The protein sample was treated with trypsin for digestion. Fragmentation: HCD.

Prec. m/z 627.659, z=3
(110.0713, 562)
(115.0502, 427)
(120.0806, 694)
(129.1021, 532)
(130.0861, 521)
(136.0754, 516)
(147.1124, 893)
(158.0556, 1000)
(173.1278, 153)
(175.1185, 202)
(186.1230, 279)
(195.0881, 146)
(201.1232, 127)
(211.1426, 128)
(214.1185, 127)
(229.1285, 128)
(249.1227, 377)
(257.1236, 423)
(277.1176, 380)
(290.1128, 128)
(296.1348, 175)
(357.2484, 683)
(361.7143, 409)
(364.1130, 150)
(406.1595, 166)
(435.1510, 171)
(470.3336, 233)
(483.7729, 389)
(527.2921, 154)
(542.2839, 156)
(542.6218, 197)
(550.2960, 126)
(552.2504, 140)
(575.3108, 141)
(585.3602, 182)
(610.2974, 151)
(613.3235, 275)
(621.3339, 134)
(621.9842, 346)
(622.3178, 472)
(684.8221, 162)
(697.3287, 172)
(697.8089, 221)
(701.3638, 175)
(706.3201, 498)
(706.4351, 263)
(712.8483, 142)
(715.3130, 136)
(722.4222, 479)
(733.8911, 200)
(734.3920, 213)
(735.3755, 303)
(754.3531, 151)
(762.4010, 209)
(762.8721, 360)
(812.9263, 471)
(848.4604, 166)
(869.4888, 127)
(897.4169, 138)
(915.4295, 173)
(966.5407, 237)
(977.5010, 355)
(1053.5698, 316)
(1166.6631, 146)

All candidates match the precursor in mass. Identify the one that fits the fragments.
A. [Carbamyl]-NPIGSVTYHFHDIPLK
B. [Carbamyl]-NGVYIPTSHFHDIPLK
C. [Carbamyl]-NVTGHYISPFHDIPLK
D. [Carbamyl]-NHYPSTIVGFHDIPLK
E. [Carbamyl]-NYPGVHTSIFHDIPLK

Answer: C
Count of matched b and y ions: 10 for A, 10 for B, 21 for C, 10 for D and 10 for E.

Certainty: 99%
What each peak is: 110.0713 immonium H, 120.0806 immonium F, 129.1021 y1-H2O, 130.0861 y1-NH3, 136.0754 immonium Y, 147.1124 y1, 158.0556 b1, 173.1278 int VT-CO, 195.0881 int GH, 201.1232 int VT, 211.1426 int IP, 229.1285 a2, 257.1236 b2, 296.1348 int TGH, 357.2484 y3, 361.7143 y6(2+), 470.3336 y4, 483.7729 y8(2+), 527.2921 y9(2+), 542.2839 y14(3+), 542.6218 y14(3+)+i, 552.2504 b5, 575.3108 y10-NH3(2+), 585.3602 y5, 610.2974 int PFHDI, 621.9842 p-NH3(3+), 622.3178 p-NH3(3+)+i, 697.8089 b12-NH3(2+), 706.3201 b12(2+), 715.3130 b6, 722.4222 y6, 733.8911 y12(2+), 734.3920 y12(2+)+i, 754.3531 b13-NH3(2+), 762.4010 y13(2+), 812.9263 y14(2+), 869.4888 y7, 897.4169 b8-H2O, 915.4295 b8, 966.5407 y8, 1053.5698 y9, 1166.6631 y10